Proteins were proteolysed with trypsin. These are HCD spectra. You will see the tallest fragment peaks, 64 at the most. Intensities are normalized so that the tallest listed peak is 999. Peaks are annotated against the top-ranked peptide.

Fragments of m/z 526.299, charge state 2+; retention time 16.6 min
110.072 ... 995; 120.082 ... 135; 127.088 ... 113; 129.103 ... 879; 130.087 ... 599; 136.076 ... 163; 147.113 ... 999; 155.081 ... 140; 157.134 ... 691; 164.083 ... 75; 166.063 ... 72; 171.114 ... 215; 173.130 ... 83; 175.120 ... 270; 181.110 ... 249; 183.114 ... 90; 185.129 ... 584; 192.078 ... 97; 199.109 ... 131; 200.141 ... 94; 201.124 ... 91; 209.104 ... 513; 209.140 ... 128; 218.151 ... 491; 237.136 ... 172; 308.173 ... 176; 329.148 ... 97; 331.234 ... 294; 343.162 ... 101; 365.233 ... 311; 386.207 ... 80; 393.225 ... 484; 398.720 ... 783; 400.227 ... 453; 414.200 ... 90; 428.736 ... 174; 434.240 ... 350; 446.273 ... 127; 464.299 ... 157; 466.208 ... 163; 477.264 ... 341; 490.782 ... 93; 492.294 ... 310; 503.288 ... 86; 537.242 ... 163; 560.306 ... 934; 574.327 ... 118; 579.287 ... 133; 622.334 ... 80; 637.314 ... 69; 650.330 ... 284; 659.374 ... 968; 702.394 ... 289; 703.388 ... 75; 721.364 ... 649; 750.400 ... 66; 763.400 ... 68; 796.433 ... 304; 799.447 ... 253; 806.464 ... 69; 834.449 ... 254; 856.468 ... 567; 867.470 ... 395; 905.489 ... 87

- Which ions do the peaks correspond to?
  147.113: y1 +K | 218.151: y2 +A | 331.234: y3 +L | 503.288: y5 +GD | 560.306: y6 +G | 659.374: y7 +V | 796.433: y8 +H | 398.720: y8(2+) | 867.470: y9 +A | 434.240: y9(2+) | 490.782: y10(2+) +L | 185.129: b2 +AL | 393.225: b4 +AH | 492.294: b5 +V | 721.364: b8 +GGD | 834.449: b9 +L | 905.489: b10 +A | 129.103: y1-H2O | 130.087: y1-NH3 | 200.141: y2-H2O | 201.124: y2-NH3 | 157.134: a2 | 365.233: a4 | 464.299: a5 | 181.110: internal AH-CO | 209.104: internal AH | 209.140: internal HV-CO | 237.136: internal HV | 308.173: internal AHV | 329.148: internal VGGD | 343.162: internal GGDL | 110.072: Imm-H

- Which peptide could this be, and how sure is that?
  ALAHVGGDLAK
Estimated confidence: 99%

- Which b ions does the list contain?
  b2, b4, b5, b8, b9 and b10.

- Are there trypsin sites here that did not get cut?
  It has none.